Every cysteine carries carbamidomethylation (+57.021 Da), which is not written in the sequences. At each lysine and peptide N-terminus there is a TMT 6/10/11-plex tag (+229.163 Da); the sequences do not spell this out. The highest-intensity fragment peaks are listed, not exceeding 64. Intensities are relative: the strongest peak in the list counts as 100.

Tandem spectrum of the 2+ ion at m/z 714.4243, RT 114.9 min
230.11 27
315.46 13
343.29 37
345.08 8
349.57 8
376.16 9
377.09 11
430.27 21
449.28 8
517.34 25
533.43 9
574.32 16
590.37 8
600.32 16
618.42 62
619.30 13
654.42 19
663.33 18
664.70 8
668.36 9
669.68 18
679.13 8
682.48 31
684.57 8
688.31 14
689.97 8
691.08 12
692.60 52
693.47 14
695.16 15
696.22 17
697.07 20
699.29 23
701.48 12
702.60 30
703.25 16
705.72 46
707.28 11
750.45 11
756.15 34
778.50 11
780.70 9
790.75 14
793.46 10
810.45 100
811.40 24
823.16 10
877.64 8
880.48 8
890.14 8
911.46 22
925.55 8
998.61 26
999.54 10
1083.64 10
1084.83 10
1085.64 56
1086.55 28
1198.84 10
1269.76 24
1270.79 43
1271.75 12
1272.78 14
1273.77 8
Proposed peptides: {"LSSTPPLSALGR": "almost certain, 99%"}
PTMs: only the fixed ones
Precursor error: -0.4 ppm
Explained intensity: 43%
Bonds covered: 6 of 11
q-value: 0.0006
Taxon: Homo sapiens
Fragment assignments: 343.29 is b1, 430.27 is b2, 517.34 is b3, 590.37 is a4, 600.32 is b4-H2O, 618.42 is b4, 619.30 is b4 13C, 705.72 is precursor-H2O++, 793.46 is y8-NH3, 810.45 is y8, 811.40 is y8 13C, 911.46 is y9, 925.55 is b7, 998.61 is y10, 999.54 is y10 13C, 1083.64 is b9, 1085.64 is y11, 1086.55 is y11 13C

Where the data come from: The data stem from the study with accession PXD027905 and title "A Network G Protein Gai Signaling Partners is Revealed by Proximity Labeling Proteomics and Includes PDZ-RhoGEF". Source organism: Homo sapiens. The peptides result from digestion with trypsin. For these measurements the instrument was Orbitrap Fusion and fragmentation was done by CID. Low-resolution MS/MS; allow 0.5 m/z on fragment masses.